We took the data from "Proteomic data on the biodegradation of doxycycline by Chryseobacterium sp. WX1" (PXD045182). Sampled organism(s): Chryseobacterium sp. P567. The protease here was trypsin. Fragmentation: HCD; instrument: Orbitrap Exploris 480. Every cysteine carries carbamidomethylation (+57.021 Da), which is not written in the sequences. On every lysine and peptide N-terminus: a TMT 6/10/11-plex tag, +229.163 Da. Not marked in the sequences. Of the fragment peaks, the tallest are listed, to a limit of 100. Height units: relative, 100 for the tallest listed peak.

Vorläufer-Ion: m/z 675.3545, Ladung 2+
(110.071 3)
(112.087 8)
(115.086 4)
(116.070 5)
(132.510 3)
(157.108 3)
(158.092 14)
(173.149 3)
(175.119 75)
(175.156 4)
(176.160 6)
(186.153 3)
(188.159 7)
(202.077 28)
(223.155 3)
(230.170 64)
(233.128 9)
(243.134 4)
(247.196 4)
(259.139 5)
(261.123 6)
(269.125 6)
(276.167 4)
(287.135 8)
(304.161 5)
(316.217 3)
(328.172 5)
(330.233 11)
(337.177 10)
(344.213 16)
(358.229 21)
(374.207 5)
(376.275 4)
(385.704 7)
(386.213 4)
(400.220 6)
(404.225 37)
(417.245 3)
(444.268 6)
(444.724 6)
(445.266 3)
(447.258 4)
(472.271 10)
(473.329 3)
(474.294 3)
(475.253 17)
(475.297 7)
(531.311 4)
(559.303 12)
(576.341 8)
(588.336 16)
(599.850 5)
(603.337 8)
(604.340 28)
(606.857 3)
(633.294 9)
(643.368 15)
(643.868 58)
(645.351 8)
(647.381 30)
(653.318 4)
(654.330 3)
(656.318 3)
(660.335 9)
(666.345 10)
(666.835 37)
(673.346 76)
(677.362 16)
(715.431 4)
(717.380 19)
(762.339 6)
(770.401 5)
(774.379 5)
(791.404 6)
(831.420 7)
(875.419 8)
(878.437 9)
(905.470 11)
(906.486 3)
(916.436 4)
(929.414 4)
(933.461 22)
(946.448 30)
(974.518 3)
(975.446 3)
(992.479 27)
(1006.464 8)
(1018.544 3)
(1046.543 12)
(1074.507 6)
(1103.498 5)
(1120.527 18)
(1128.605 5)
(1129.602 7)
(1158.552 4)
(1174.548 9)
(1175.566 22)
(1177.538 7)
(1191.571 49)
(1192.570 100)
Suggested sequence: QNSNPYLER - near certain, 99%
Modified residues: only the fixed ones
Precursor error: +0.5 ppm
Intensity explained: 41%
Bond coverage: 8 of 8
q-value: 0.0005
What each peak is: 673.346 [b4], 175.119 [y1], 230.170 [intact tag], 666.835 [precursor-NH3++], 992.479 [y8], 933.461 [b6], 358.229 [b1], 677.362 [y5], 158.092 [y1-NH3], 559.303 [b3], 1046.543 [b7], 905.470 [a6], 330.233 [a1], 472.271 [b2], 666.345 [precursor-H2O++], 660.335 [y5-NH3], 878.437 [y7], 645.351 [a4], 112.087 [imm R-NH3], 287.135 [y2-NH3], 400.220 [y3-NH3], 791.404 [y6], 304.161 [y2], 774.379 [y6-NH3], 374.207 [int PYL], 770.401 [b5], 916.436 [b6-NH3], 1158.552 [b8-NH3], 531.311 [a3], 656.318 [b4-NH3], 417.245 [y3], 1018.544 [a7], 975.446 [y8-NH3], 157.108 [y1-H2O]
Probably mixed in: NMLENDQTR, charge 2, m/z 675.34; its peaks: 276.167 [y2], 404.225 [y3], 475.253 [b2], 588.336 [b3], 633.294 [y5], 717.380 [b4], 762.339 [y6], 831.420 [b5], 875.419 [y7], 946.448 [b6], 1006.464 [y8], 1074.507 [b7]